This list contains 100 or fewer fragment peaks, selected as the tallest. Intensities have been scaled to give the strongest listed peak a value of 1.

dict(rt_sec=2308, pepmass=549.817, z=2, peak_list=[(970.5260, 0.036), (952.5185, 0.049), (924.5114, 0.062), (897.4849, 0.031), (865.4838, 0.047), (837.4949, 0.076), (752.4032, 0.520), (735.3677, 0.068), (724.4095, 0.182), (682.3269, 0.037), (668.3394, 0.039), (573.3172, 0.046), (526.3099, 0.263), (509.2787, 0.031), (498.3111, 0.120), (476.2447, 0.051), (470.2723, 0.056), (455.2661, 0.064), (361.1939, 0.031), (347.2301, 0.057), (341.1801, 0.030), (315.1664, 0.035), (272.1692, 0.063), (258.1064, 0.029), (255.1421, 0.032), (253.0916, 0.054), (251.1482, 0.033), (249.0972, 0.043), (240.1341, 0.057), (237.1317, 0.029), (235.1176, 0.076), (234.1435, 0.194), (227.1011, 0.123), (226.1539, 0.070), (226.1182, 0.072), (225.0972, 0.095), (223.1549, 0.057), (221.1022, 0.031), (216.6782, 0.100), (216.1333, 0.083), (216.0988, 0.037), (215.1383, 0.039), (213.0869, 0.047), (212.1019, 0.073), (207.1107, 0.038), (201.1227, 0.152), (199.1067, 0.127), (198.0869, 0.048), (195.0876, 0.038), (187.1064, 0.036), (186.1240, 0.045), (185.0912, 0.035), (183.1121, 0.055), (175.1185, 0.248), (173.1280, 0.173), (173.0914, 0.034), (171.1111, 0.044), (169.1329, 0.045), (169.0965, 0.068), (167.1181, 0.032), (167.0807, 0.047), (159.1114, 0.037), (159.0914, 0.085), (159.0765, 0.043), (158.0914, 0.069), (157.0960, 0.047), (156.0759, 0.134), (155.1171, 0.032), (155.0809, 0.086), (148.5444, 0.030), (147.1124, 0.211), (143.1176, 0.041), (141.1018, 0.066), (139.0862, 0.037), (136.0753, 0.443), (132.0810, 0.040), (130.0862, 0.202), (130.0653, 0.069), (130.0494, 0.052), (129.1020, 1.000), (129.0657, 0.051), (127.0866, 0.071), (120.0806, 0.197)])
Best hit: RGLQAPELSK, probability 99%
Modified residues: none; Monoisotopic mass: 1097.6193 Da; Share of listed intensity explained: 43%; Cleavages seen: 5 of 9; Precursor neutral mass: 1097.619 Da; Order taken from the database: R1-Q4, P6-E7
Fragment matches: y1 at 147.11; y2 at 234.14; y3 at 347.23; y5 at 573.32; b4 at 455.27; b5 at 526.31; b7 at 752.40; b8 at 865.48; b9 at 952.52; y1-H2O at 129.10; y1-NH3 at 130.09; y2-H2O at 216.13; y9-H2O at 924.51; b5-NH3 at 509.28; b5-NH3²⁺ at 255.14; b7-NH3 at 735.37; a5 at 498.31; a7 at 724.41; a8 at 837.49

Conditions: Digestion protease: trypsin. The data come from Q Exactive HF.